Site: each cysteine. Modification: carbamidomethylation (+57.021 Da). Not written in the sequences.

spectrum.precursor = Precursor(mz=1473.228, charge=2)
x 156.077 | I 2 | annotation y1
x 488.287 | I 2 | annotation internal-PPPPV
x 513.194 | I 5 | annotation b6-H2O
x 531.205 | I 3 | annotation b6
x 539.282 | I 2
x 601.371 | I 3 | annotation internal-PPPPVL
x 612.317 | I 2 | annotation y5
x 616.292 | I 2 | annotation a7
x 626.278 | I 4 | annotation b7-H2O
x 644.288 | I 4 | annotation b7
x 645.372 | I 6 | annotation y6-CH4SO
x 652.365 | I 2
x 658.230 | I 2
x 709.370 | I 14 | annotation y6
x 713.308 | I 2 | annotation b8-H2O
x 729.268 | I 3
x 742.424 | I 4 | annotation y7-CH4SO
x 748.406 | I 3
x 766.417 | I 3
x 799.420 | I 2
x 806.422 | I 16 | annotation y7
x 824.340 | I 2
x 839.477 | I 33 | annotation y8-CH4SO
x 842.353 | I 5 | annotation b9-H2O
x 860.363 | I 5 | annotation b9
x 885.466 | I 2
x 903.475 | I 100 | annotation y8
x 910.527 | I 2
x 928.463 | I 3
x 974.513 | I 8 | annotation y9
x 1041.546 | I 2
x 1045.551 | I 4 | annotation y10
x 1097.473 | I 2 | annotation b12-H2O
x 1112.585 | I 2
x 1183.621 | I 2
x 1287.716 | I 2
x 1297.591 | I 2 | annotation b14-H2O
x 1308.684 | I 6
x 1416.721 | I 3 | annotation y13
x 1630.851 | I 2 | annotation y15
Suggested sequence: TDGEGALSEPSATVTIEELAAPPPPVLM(+15.99)H [0.90]
PTMs: oxidation on M28
Formula: C128H205N31O46S
Protein: Alpha-1B-glycoprotein (A1BG, P04217)
Protein positions: 186-214
Taxon: Homo sapiens
Measured neutral mass: 2944.441 Da
Order not fixed by the main ion series: T1-A6, S8-E9, P10-V14, T15-I16, E17-L19, P25-M28

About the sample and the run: Derived from Homo sapiens. The sample: extract: depleted plasma, basic reversed-phase peptide fraction; fraction: 6. Peptides were fragmented with HCD.